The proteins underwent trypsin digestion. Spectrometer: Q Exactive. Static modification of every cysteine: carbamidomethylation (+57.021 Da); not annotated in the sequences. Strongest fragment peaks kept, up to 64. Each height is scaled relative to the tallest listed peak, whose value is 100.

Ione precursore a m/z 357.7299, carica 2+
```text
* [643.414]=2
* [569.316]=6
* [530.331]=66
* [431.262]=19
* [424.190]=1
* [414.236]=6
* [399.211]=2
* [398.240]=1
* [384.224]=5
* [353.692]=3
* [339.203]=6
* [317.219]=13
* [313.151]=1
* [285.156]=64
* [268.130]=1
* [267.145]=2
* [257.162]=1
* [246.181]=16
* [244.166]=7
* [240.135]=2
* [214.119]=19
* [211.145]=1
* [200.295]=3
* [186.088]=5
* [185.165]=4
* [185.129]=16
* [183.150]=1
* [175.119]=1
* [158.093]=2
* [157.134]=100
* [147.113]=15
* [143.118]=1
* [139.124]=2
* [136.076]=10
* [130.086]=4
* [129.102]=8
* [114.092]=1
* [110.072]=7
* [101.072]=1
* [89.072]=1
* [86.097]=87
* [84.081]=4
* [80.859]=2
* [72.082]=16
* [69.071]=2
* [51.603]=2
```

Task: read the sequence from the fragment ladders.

Precursor at m/z 357.7299 and 2+, hence neutral mass 713.445 Da.

y series, reading in from the C-terminus, initial value water plus a proton (19.018):
y1 147.113: +128.095 = K
y2 246.181: +99.068 = V
y3 317.219: +71.038 = A
y4 431.262: +114.043 = N
y5 530.331: +99.069 = V
y6 643.414: +113.083 = L/I
MH+ minus the last y ion: 71.04 = A

Stepping through the b ions from the N-terminus, beginning from a proton (1.007):
b2 185.129: +184.122 = possibly A + L/I (order not shown)
b4 398.240: +213.111 = possibly G + R, or N + V (order not shown)
The gap from the last b ion to the whole peptide (MH+, less water) is 298.20, which corresponds to a gap, not read here

The peptide matched here is AIVNAVK; its mass is calculated as 713.444 Da. These steps cannot tell L from I.

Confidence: high
Annotation: [(147.113, "y1"), (246.181, "y2"), (317.219, "y3"), (431.262, "y4"), (530.331, "y5"), (643.414, "y6"), (185.129, "b2"), (398.240, "b4"), (129.102, "y1-H2O"), (130.086, "y1-NH3"), (414.236, "y4-NH3"), (157.134, "a2"), (158.093, "internal NA-CO"), (186.088, "internal NA"), (214.119, "internal VN"), (285.156, "internal VNA"), (384.224, "internal VNAV"), (72.082, "imm(V)"), (84.081, "imm(K-NH3)"), (86.097, "imm(L/I)")]